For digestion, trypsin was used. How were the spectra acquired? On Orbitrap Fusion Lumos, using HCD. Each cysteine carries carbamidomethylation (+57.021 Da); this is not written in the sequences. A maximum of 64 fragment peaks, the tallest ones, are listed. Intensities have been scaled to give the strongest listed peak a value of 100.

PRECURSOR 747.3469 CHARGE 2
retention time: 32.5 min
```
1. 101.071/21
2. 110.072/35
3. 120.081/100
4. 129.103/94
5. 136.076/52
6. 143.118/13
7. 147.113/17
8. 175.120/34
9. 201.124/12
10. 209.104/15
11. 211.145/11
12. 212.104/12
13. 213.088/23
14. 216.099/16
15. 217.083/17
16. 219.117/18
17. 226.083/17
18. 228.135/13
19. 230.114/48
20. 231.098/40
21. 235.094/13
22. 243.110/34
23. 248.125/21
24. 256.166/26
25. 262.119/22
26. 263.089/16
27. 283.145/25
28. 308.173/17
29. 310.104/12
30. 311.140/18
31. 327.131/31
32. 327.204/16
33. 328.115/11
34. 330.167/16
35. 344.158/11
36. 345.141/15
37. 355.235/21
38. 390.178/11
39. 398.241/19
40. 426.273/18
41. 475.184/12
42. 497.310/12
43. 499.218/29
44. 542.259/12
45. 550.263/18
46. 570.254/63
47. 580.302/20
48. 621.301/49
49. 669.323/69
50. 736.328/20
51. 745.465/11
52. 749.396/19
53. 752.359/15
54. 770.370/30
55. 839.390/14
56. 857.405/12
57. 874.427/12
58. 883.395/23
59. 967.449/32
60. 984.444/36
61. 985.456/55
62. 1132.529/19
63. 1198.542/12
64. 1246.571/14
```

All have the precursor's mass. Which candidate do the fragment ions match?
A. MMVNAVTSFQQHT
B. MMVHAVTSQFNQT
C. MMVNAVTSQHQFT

B.

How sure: confident
Fragment ions: 248.125 y2, 263.089 b2, 499.218 b4, 570.254 b5, 669.323 b6, 770.370 b7, 857.405 b8, 985.456 b9, 1132.529 b10, 1246.571 b11, 230.114 y2-H2O, 231.098 y2-NH3, 344.158 y3-H2O, 345.141 y3-NH3, 752.359 b7-H2O, 839.390 b8-H2O, 967.449 b9-H2O, 235.094 a2, 542.259 a5, 201.124 VT internal, 209.104 HA internal, 216.099 SQ internal, 243.110 NQ internal, 262.119 FN internal, 308.173 VHA internal, 390.178 QFN internal, 101.071 imm Q, 110.072 imm H, 120.081 imm F